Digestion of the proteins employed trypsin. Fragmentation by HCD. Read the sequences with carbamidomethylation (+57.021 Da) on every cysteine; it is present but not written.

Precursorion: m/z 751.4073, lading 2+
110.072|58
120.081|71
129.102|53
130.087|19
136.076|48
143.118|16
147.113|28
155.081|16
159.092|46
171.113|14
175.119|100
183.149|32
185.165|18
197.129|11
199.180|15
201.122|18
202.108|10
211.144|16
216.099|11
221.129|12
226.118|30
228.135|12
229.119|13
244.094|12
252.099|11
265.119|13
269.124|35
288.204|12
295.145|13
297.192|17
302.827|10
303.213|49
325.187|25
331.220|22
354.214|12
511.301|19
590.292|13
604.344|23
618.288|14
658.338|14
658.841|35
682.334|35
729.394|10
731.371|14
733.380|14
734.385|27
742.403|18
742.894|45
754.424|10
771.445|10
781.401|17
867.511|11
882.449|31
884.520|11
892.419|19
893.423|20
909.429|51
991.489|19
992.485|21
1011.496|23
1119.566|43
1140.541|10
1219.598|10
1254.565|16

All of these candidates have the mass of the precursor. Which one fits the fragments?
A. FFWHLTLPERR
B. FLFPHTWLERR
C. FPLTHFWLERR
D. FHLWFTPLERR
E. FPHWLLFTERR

It's A: FFWHLTLPERR. Ion matches (b and y): 9 for A, 2 for B, 2 for C, 4 for D and 2 for E.

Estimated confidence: confident, 99%
Peak annotations:
immonium H 110.072
immonium F 120.081
immonium W 159.092
y(1) 175.119
b(2) 295.145
y(2) 331.220
y(8)++ 511.301
a(4) 590.292
y(9)++ 604.344
b(4) 618.288
b(5) 731.371
prec-H2O++ 742.403
prec-NH3++ 742.894
y(6)-NH3 754.424
y(6) 771.445
y(7)-NH3 867.511
y(7) 884.520